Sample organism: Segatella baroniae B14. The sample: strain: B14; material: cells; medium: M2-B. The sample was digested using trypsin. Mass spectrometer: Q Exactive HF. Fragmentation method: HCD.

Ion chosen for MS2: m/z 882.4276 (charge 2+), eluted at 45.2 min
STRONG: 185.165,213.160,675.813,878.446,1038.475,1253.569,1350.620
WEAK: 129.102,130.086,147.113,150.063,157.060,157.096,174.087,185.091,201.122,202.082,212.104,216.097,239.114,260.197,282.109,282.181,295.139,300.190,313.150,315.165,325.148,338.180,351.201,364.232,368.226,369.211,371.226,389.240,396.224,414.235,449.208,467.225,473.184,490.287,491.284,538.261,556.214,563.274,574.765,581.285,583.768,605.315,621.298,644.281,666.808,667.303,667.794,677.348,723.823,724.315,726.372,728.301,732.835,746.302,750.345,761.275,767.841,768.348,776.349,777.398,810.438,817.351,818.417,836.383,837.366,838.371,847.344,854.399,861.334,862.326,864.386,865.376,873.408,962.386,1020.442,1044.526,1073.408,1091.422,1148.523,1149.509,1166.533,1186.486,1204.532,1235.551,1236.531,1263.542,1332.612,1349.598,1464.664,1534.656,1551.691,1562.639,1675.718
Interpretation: VLSNPSQC[+57.0215]TTADTELK (0.99)
Calculated mass: 1762.8407 Da
Error: -0.0 ppm
Backbone bonds with an ion: 13 of 15
Protein's organism: Segatella baroniae
Order taken from the database: V1-L2, T10-A11
Marked peaks: [(129.102, "y1-H2O"), (130.086, "y1-NH3"), (147.113, "y1"), (157.096, "PS-CO internal"), (174.087, "SN-CO internal"), (185.091, "PS internal"), (185.165, "a2"), (201.122, "LS internal"), (202.082, "SN internal"), (212.104, "NP internal"), (213.160, "b2"), (216.097, "SQ internal"), (260.197, "y2"), (282.181, "b3-H2O"), (295.139, "PSQ-H2O internal"), (300.190, "b3"), (313.150, "PSQ internal"), (315.165, "LSN internal"), (371.226, "y3-H2O"), (389.240, "y3"), (396.224, "b4-H2O"), (414.235, "b4"), (473.184, "PSQC[+57.0215] internal"), (490.287, "y4"), (574.765, "y10-H2O++"), (583.768, "y10++"), (605.315, "y5"), (666.808, "y12-H2O++"), (667.303, "y12-NH3++"), (675.813, "y12++"), (723.823, "y13-H2O++"), (724.315, "y13-NH3++"), (726.372, "b7"), (732.835, "y13++"), (767.841, "y14-NH3++"), (776.349, "y14++"), (777.398, "y7"), (878.446, "y8"), (1038.475, "y9"), (1148.523, "y10-H2O"), (1149.509, "y10-NH3"), (1166.533, "y10"), (1235.551, "y11-H2O"), (1236.531, "y11-NH3"), (1253.569, "y11"), (1332.612, "y12-H2O"), (1350.620, "y12"), (1464.664, "y13"), (1534.656, "y14-NH3"), (1551.691, "y14")]